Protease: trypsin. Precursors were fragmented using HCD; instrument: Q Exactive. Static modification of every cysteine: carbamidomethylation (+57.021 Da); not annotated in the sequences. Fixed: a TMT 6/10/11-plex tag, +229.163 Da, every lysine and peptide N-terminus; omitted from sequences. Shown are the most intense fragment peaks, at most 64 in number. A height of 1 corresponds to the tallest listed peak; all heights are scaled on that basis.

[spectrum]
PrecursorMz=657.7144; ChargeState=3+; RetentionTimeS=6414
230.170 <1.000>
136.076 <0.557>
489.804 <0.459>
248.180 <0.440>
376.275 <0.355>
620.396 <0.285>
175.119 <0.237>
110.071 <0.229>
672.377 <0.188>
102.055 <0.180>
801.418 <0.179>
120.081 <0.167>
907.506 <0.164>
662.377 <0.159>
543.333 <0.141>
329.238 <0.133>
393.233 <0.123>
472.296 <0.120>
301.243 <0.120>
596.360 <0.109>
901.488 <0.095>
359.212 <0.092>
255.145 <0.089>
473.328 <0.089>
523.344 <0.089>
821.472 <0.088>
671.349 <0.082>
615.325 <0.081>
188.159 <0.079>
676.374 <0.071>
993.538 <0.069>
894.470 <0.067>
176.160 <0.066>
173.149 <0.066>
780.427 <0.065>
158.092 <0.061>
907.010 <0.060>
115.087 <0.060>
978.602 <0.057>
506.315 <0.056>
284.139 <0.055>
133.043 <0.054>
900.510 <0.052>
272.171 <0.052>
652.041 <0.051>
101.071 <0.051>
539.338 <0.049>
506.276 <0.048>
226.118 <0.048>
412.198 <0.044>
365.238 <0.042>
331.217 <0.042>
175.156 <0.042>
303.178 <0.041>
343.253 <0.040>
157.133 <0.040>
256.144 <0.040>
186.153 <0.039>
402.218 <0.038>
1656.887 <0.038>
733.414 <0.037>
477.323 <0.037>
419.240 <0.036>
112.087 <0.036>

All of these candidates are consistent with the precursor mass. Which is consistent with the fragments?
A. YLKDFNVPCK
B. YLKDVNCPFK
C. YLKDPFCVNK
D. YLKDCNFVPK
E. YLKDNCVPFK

B

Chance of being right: 99%
Fragment assignments:
376.28,y(1)
523.34,y(2)
620.40,y(3)
780.43,y(4)
894.47,y(5)
993.54,y(6)
733.41,y(8)++
393.23,b(1)
506.32,b(2)
978.60,b(4)
489.80,b(4)++
539.34,b(5)++
596.36,b(6)++
676.37,b(7)++
365.24,a(1)
652.04,precursor-NH3+++
120.08,imm. F
133.04,imm. C(cam)
136.08,imm. Y
230.17,intact tag